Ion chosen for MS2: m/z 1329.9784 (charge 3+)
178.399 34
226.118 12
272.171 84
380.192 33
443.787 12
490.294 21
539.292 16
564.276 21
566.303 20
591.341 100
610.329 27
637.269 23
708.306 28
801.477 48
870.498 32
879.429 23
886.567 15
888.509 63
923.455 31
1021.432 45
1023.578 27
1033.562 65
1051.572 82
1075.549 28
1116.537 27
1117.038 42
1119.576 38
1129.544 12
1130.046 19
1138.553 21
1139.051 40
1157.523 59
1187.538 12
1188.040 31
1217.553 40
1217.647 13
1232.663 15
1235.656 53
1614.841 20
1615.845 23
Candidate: [TMTpro]-GGATPLSYPSPGPQPPGPSWTATFDPVPTDAPTS[Phospho]PR, 0.85
Elemental formula: C171[13C]7H265N42[15N]2O58P
Error: +2.0 ppm
Share of listed intensity explained: 77%
Bond coverage: 12 of 35
Protein match: Serine/threonine-protein phosphatase 6 regulatory subunit 1 (PPP6R1, Q9UPN7)
Protein positions: 693-728
Organism: Homo sapiens
Observed mass: 3986.913 Da
Order taken from the database: G1-A3, P5-L6, P9-S10, P11-Q14, P15-D25, P26-V27, P28-D30, P32-S34, P35-R36
Labelled peaks: 591.341: b4, 272.171: y2, 1051.572: b8, 1033.562: b8-H2O, 888.509: b7, 1235.656: b10, 801.477: b6, 1021.432: y9, 1217.553: y11, 1139.051: y22-H3PO4²⁺ iso1, 1119.576: y11-H3PO4, 380.192: internal PGPQ, 870.498: b7-H2O, 923.455: y9-H3PO4, 1188.040: y22²⁺ iso1, 708.306: y6, 610.329: y6-H3PO4, 1023.578: a8, 1615.845: b14 iso1, 637.269: y5, 490.294: b3, 564.276: internal PSPGPQ, 1138.553: y22-H3PO4²⁺, 1614.841: b14, 539.292: y5-H3PO4, 1217.647: b10-H2O, 1187.538: y22²⁺, 226.118: internal PQ

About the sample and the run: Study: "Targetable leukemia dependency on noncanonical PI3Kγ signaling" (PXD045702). The sample originates from Homo sapiens. Experimental condition: extract: phosphopeptide enrichment (Fe-NTA). Proteolysis: trypsin. These are HCD spectra acquired on Orbitrap Fusion Lumos.